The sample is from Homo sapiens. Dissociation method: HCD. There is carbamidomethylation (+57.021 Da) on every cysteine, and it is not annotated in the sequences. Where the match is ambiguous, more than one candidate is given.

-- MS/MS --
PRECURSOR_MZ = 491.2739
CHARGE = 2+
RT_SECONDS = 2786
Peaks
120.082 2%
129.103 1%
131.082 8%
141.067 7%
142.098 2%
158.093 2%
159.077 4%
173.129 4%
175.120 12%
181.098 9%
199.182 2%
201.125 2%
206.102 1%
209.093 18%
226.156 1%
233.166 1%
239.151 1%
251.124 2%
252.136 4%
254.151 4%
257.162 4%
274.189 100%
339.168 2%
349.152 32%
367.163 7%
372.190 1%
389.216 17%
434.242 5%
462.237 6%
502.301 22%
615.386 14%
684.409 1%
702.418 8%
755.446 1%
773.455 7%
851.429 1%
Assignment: [-17.0265]-QPASLLDVR, probability 99%
Mods: cyclisation to pyroglutamate on the N-terminus
Molecular formula: C43H72N12O14
Explained intensity: 93%
Residues whose order the peaks leave open: Q1-P2
Explained peaks: 131.082 (internal AS-CO); 141.067 (internal AS-H2O); 158.093 (y1-NH3); 159.077 (internal AS); 173.129 (internal SL-CO); 175.120 (y1); 181.098 (a2); 201.125 (internal SL); 209.093 (b2); 252.136 (a3); 257.162 (y2-NH3); 274.189 (y2); 339.168 (a4); 349.152 (b4-H2O); 367.163 (b4); 372.190 (y3-NH3); 389.216 (y3); 462.237 (b5-H2O); 502.301 (y4); 615.386 (y5); 684.409 (y6-H2O); 702.418 (y6); 755.446 (y7-H2O); 773.455 (y7)